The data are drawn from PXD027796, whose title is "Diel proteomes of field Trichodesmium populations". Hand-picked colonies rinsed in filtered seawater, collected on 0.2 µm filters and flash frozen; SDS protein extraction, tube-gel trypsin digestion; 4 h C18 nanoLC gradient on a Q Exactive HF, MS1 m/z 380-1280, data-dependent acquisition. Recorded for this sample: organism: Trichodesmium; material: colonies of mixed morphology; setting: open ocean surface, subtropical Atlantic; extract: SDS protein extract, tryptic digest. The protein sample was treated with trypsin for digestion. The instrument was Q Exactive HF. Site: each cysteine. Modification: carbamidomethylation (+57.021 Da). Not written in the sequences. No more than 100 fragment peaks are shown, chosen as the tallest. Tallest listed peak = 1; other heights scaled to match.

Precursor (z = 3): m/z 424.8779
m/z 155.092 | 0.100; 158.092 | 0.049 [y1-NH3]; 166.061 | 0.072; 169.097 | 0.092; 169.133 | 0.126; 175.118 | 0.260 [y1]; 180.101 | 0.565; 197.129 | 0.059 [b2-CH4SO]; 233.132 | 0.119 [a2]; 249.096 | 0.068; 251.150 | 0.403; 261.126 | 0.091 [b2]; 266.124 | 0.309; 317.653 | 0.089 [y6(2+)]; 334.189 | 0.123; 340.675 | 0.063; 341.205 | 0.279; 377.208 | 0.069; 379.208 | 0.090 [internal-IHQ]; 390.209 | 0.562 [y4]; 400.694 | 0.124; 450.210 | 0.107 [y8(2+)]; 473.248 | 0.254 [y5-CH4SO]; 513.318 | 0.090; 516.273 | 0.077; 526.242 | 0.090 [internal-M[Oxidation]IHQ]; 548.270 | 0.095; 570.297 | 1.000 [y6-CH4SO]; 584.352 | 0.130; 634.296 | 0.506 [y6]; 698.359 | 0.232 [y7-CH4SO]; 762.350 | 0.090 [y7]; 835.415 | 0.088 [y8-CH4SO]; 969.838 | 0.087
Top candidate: IM[Oxidation]IHQPM[Oxidation]GGTR (65%) / IM[Oxidation]IHQP[Oxidation]MGGTR (10%)
Too few site-determining ions to place the modification firmly.
Measured neutral mass: 1271.612 Da